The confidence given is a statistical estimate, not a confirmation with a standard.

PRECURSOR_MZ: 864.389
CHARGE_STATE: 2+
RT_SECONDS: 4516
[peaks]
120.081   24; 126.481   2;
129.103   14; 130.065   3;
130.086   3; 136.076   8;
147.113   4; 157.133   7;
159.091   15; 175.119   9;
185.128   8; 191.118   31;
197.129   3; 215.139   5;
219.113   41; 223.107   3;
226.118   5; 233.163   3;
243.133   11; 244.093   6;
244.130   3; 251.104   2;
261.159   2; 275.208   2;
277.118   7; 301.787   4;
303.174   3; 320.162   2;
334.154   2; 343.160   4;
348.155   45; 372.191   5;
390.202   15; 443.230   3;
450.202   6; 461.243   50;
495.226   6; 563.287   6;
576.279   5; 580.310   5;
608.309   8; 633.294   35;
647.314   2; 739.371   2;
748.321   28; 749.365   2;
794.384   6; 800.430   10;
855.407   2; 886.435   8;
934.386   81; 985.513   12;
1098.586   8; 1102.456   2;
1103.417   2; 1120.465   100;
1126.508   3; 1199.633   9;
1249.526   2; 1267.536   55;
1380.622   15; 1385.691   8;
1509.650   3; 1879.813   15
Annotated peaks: F immonium (120.081); W immonium (159.091); y(1) (175.119); a(2) (191.118); internal EL-CO (215.139); b(2) (219.113); internal LF-CO (233.163); internal EL (243.133); internal LF (261.159); internal FE (277.118); y(2) (303.174); a(3) (320.162); internal FW (334.154); b(3) (348.155); internal FEL-H2O (372.191); internal FEL (390.202); b(4)-H2O (443.230); b(4) (461.243); y(5) (576.279); a(5) (580.310); b(5) (608.309); y(6) (633.294); y(7) (748.321); b(6) (794.384); y(9) (934.386); y(10)-H2O (1102.456); y(10) (1120.465); b(11)-H2O (1249.526); b(11) (1267.536); y(12) (1380.622); y(13) (1509.650)
Candidate: AFELFWADDGDASQR
Assignment confidence: secure, 99%
Modifications: none
Protein match: PRO22 (pro22, A0A8S8ZZ05)
Location: 259-273
Organism: Sordaria macrospora
Probably mixed in: QDVWTIVNEAAAASPR (2+, m/z 864.44): b(2) (244.093); b(3) (343.160); y(9) (886.435); y(11) (1098.586); y(12) (1199.633)

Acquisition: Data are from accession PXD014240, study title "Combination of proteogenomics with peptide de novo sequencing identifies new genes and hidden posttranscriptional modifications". Sample from Sordaria macrospora. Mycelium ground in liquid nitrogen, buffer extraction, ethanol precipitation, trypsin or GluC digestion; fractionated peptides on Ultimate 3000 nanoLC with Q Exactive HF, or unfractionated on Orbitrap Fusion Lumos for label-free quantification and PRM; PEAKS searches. Experimental condition: strain: R19027 (wild type); genotype: wild type; genome: PRJNA391581; material: mycelium; time: 7 days; medium: BMM liquid medium; method: trypsin digestion, pH 8. Enzymatic digestion was performed using trypsin.